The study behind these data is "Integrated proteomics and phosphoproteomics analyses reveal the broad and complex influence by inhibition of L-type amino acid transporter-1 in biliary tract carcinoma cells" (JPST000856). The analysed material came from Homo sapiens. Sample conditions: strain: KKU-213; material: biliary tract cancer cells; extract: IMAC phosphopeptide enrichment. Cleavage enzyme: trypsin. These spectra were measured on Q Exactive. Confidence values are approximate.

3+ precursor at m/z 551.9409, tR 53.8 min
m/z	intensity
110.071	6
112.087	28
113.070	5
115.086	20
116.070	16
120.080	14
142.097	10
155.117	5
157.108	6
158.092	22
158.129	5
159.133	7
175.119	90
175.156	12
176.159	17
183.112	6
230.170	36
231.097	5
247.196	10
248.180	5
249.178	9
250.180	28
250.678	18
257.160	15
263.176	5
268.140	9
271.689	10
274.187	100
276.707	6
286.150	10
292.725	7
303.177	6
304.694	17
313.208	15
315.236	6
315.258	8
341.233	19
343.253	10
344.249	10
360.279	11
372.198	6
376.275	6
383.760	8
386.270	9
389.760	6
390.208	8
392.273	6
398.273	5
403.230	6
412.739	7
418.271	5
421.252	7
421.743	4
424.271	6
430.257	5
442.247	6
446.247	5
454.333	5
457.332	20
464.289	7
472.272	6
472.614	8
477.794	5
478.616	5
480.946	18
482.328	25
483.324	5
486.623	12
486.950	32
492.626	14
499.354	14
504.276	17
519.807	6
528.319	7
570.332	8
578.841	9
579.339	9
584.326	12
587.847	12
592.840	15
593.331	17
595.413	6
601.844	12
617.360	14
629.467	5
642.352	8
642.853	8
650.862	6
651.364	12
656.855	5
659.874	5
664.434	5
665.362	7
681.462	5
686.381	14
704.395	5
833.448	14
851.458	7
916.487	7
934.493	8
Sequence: [TMT6plex]-RRT[Phospho]FS[Phospho]LTEVR (95%); alternatively [TMT6plex]-RRT[Phospho]FSLT[Phospho]EVR (5%)
Same sequence; the site is what is uncertain.
Modifications: a TMT 6/10/11-plex tag on the N-terminus, phosphorylation on T3 and phosphorylation on S5
Elemental formula: C62[13C]4H115N20[15N]O24P2
Error: +0.3 ppm
Explained intensity: 35%
Protein: Chromosome-associated kinesin KIF4A (KIF4A, O95239)
Location: 797-806
Species: Homo sapiens
Order not fixed by the main ion series: T3-S5
Matched peaks for the first candidate: y2 274.187, y1 175.119, whole tag 230.170, Imm-R-17 112.087, y1-17 158.092, y4 504.276, b3-98^2+ 313.208, y2-17 257.160, Imm-F 120.080, y7-98 833.448, y5 617.360, y6-98 686.381, b2^2+ 271.689, b1 386.270, y3 403.230, y1-18 157.108, b2-17^2+ 263.176